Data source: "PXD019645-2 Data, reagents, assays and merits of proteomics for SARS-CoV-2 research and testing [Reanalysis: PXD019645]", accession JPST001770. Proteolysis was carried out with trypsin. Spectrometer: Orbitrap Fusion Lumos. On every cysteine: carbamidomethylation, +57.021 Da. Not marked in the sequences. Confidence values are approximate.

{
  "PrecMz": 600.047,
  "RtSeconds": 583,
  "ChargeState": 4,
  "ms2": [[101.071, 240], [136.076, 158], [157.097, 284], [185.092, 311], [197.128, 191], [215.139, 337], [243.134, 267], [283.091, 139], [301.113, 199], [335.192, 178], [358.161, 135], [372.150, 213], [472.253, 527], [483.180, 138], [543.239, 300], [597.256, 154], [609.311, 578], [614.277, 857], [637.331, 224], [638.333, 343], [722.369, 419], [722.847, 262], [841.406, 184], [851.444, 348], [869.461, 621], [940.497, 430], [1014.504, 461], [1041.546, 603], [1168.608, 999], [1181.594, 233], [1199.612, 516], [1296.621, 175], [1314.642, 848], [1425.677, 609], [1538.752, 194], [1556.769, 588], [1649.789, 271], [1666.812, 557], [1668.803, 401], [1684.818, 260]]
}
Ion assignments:
335.19: y3
472.25: y4
609.31: y5
869.46: y7
940.50: y8
1041.55: y9
1199.61: y11
1314.64: y12
1556.77: y14
1684.82: y15
243.13: b2
358.16: b3
543.24: b5
614.28: b6
841.41: b8
851.44: y7-18
1181.59: y11-18
1296.62: y12-18
1425.68: y13-18
1538.75: y14-18
1666.81: y15-18
597.26: b6-17
215.14: a2
301.11: internal DGQ
372.15: internal DGQA
101.07: immonium Q
Proposed peptide: LEDGQAVQLEDGTTAFIHHTSK, 99%
Elemental formula: C103H161N29O37
Monoisotopic mass: 2396.1608 Da
Backbone bonds with an ion: 14 of 21